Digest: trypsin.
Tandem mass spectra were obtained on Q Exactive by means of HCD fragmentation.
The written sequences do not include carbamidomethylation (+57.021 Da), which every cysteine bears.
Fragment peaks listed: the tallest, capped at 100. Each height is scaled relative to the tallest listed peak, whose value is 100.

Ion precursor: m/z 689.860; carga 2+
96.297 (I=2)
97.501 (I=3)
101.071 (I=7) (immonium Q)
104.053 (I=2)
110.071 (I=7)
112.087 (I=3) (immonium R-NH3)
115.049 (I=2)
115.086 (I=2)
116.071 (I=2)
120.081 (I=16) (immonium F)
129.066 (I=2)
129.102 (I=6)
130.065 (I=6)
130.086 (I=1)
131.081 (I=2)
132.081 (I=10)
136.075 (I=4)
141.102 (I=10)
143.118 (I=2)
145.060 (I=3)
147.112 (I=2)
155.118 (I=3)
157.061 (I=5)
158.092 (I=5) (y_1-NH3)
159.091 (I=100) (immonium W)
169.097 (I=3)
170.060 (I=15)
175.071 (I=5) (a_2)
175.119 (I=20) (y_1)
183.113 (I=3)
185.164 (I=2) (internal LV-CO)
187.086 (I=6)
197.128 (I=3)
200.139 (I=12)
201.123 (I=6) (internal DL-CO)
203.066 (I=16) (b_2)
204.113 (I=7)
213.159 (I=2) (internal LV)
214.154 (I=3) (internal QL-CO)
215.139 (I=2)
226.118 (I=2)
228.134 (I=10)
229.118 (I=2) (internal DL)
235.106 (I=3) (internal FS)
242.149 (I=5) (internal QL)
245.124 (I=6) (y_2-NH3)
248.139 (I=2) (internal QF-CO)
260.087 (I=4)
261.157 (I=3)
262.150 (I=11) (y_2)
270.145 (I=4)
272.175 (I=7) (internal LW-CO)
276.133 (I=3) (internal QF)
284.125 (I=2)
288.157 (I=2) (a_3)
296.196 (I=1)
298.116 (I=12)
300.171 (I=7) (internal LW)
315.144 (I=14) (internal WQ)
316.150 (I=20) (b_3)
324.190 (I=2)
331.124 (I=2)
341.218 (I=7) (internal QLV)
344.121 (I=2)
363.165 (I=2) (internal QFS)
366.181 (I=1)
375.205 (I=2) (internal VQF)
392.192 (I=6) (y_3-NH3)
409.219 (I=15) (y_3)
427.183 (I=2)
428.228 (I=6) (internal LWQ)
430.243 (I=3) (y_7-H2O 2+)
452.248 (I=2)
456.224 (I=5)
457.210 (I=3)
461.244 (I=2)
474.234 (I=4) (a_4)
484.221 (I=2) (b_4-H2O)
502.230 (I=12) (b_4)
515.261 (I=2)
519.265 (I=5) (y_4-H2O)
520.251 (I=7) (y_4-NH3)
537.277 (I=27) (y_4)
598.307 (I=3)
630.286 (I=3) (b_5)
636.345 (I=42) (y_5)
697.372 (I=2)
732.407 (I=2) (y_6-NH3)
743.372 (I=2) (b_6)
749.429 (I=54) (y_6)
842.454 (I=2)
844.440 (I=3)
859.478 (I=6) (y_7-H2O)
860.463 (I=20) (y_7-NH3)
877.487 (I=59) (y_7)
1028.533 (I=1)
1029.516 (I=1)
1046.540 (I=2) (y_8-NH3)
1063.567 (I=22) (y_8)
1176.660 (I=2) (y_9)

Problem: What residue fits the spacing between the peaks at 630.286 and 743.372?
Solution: Gap of 113.086 observed, consistent with residue mass 113.084 for leucine or isoleucine (L/I).

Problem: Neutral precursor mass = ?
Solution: 1377.705 Da, i.e. (m/z − 1.00728) × 2.

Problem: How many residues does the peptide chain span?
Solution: 11 amino acid residues.

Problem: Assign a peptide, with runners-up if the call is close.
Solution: SDLWQLVQFSR
Estimated confidence: very strong
Apparently also in the isolation window: NIMGTGFDFELFVHTGAGR [z=3] - b_2 at 228.134, y_5 at 461.244, y_6 at 598.307, y_7 at 697.372, y_8 at 844.440